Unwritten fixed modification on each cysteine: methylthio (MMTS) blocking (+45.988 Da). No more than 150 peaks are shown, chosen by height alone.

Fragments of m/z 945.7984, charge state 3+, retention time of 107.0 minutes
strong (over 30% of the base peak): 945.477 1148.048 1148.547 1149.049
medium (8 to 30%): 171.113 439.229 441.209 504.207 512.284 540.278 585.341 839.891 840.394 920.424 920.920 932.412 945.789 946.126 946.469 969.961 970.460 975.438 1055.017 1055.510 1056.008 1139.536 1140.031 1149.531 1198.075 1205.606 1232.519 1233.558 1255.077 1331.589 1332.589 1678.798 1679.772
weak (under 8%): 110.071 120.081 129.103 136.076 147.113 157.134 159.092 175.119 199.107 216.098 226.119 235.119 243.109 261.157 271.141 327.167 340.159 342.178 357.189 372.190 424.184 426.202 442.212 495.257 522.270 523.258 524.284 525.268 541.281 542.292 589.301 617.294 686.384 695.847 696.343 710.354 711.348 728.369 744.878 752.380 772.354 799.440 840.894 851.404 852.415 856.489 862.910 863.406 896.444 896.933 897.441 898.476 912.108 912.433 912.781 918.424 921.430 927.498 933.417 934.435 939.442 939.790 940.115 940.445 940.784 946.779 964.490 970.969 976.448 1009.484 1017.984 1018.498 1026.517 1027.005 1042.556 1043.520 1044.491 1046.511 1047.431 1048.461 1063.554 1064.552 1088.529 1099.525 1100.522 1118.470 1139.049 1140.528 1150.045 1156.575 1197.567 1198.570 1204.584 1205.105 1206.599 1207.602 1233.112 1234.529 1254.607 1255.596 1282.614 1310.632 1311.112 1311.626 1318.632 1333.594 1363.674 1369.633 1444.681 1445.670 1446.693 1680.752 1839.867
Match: VGNTGLWGLVNNAGISGHLGPNEWMNK
Confidence: probable
Mods: none
Chemical formula: C125H191N37O37S
Error: -6.6 ppm
Backbone bonds with an ion: 14 of 26
Peaks accounted for:
immonium H: 110.071
a2: 129.103
y1: 147.113
immonium W: 159.092
y2: 261.157
b3: 271.141
b4: 372.190
b6-H2O: 524.284
b6-NH3: 525.268
b6: 542.292
b7-H2O: 710.354
b7-NH3: 711.348
b7: 728.369
y16++: 862.910
y16++ iso1: 863.406
b9: 898.476
y26+++: 912.781
y7: 918.424
precursor-H2O+++: 939.790
y8: 975.438
y8 iso1: 976.448
y9: 1088.529
y21-NH3++: 1139.049
y11: 1282.614
y12: 1369.633

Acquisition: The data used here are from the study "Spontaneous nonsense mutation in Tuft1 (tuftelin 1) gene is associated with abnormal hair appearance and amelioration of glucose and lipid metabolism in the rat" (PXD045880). Sample source (organism): Rattus norvegicus. Conditions of this sample: strain: BXH6 recombinant inbred; material: liver; genotype: wild type. Proteolysis was carried out with trypsin. Acquired on Orbitrap Exploris 480 with HCD.